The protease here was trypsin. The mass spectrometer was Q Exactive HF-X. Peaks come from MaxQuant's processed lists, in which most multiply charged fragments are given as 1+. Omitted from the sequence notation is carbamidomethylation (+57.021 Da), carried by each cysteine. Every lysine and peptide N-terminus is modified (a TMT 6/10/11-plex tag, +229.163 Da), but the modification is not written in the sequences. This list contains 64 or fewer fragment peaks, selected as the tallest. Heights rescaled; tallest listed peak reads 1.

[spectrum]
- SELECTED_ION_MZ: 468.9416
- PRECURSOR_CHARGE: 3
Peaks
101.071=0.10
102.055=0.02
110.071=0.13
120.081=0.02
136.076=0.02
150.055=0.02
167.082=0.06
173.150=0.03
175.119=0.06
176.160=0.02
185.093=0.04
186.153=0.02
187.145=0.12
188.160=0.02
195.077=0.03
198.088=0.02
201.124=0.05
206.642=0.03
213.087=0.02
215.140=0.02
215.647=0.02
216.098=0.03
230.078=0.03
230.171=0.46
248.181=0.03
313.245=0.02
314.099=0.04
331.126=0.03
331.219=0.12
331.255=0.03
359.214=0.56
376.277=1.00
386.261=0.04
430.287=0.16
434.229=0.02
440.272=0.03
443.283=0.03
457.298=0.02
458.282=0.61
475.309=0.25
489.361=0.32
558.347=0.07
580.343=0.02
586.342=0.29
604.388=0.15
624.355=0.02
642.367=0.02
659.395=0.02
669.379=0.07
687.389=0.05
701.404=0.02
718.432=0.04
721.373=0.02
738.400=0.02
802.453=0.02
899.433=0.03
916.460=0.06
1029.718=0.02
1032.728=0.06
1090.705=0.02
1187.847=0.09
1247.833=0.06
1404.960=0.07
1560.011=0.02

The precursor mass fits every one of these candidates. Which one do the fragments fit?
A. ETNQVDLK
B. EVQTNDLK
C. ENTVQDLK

Pick B, EVQTNDLK.

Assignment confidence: 0.99
Annotation: [(376.277, "y1"), (458.282, "b2"), (359.214, "b1"), (230.171, "cleaved tag"), (489.361, "y2"), (586.342, "b3"), (430.287, "a2"), (604.388, "y3"), (331.219, "a1"), (101.071, "imm. Q"), (558.347, "a3"), (669.379, "b4-H2O"), (916.460, "b6"), (687.389, "b4"), (718.432, "y4"), (216.098, "int. TN"), (230.078, "int. ND"), (899.433, "b6-NH3"), (440.272, "b2-H2O"), (331.126, "int. TND"), (701.404, "y4-NH3"), (198.088, "int. TN-H2O"), (659.395, "a4"), (102.055, "imm. E"), (802.453, "y5-NH3")]